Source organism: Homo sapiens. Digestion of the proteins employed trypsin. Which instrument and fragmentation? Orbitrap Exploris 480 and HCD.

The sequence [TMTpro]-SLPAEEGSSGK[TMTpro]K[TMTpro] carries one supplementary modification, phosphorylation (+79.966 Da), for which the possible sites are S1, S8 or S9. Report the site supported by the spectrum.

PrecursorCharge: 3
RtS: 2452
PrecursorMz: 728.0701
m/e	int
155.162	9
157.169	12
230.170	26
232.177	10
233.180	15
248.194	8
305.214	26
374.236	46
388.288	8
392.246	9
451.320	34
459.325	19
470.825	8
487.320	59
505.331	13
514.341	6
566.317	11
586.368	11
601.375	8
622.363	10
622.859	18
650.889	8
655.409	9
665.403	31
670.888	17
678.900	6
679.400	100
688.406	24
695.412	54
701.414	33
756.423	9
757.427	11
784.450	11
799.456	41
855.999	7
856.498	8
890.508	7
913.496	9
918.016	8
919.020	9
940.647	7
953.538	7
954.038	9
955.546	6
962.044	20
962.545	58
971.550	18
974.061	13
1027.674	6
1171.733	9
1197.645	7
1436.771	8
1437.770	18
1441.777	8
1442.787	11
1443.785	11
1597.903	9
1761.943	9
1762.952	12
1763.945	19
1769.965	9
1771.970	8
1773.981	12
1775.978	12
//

Site assignment: S1 ([TMTpro]-S[Phospho]LPAEEGSSGK[TMTpro]K[TMTpro]). For y6++ at 586.368, y10++ at 799.456 and y10 at 1597.903, S1 gives a match and placement on S8 gives none. It is S1, and not S9, that fits y6++ at 586.368, y10++ at 799.456 and y10 at 1597.903.

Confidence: confident
Peak identities:
tag ion: 305.21
y1: 451.32
y3++: 470.83
b2-H3PO4: 487.32
y4-H2O++: 505.33
y4++: 514.34
y6++: 586.37
y7++: 650.89
b4-H3PO4: 655.41
precursor-H3PO4+++: 695.41
b5-H3PO4: 784.45
y10++: 799.46
y11++: 856.00
y11++ iso1: 856.50
b6-H3PO4: 913.50
y3: 940.65
y4: 1027.67
y6: 1171.73
y10: 1597.90